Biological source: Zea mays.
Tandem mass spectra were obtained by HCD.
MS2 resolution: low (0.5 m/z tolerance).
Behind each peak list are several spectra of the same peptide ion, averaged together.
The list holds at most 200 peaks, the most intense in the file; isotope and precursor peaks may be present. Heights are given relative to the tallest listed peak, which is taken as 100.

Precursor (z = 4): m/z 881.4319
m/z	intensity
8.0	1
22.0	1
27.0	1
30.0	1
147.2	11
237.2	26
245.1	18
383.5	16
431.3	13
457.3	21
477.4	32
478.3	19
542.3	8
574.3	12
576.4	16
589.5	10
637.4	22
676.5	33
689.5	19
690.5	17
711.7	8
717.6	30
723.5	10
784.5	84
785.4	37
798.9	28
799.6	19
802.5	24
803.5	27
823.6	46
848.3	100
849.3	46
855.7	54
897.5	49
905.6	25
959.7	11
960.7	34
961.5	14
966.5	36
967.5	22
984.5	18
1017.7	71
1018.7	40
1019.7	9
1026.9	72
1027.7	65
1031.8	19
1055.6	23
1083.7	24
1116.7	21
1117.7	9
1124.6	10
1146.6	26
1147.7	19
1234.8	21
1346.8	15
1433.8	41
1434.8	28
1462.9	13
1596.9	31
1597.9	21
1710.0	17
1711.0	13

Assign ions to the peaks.
784.5 is b(7), 1026.9 is y(18)²⁺, 1017.7 is y(9), 855.7 is y(15)²⁺, 897.5 is b(8), 823.6 is y(7), 1433.8 is y(13), 1018.7 is y(9) M+1, 785.4 is b(7) M+1, 966.5 is b(9)-H2O, 960.7 is y(8), 676.5 is y(6), 1596.9 is y(14), 717.6 is y(13)²⁺, 798.9 is y(14)²⁺, 237.2 is b(2), 1083.7 is y(19)²⁺, 1055.6 is b(10), 637.4 is b(6)-H2O, 967.5 is b(9)-H2O M+1, 1597.9 is y(14) M+1, 1234.8 is y(22)²⁺, 1116.7 is y(10), 984.5 is b(9), 1710.0 is y(15), 1346.8 is y(12), 961.5 is y(8) M+1, 1711.0 is y(15) M+1, 1124.6 is b(11)-H2O, 589.5 is y(5), 1117.7 is y(10) M+1

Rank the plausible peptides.
HVMEGTELSASTNIDEVLYSETVGHFSITVTR (prob. 0.99)

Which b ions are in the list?
b2, b7, b8, b9 and b10.

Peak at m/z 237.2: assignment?
The ion at m/z 237.2 is b(2), corresponding to the first 2 residues (HV), charge 1+.

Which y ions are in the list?
y5, y6, y7, y8, y9, y10, y12, y13, y14, y15, y18, y19 and y22.